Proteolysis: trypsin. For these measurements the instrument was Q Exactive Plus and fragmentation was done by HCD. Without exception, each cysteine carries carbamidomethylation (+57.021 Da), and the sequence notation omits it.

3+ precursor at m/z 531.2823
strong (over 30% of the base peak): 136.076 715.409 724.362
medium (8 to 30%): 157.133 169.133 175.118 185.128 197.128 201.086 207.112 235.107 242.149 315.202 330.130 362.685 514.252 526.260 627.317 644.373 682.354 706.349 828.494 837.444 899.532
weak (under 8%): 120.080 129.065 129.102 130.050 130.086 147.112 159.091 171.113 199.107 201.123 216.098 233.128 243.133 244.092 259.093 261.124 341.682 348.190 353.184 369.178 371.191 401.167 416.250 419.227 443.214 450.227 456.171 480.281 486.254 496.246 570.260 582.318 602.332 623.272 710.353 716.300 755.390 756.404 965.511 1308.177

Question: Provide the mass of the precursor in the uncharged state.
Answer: The calculation (m/z − 1.00728) × 3 returns 1590.825 Da.

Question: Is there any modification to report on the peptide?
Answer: No reportable modification.

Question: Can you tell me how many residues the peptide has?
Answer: 14 amino acid residues.

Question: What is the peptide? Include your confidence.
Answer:
- LAAEELQLPTSTYR (99%)

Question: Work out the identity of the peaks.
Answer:
y_6	724.362
imm(Y)	136.076
y_6++	362.685
y_5	627.317
b_5	514.252
b_2	185.128
y_1	175.118
a_2	157.133
y_6-H2O	706.349
y_4	526.260
internal AE	201.086
internal AEE	330.130
y_7	837.444
internal LQ	242.149
internal PT-CO	171.113
internal PT	199.107
internal EE	259.093
internal AAEE	401.167
b_7	755.390
internal ELQ-H2O	353.184
y_7++	419.227
internal EL	243.133
a_5	486.254
b_5-H2O	496.246
internal ELQ	371.191
internal AEEL	443.214

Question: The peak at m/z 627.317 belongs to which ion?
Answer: At m/z 627.317: y_5, corresponding to the last 5 residues (TSTYR), charge 1+.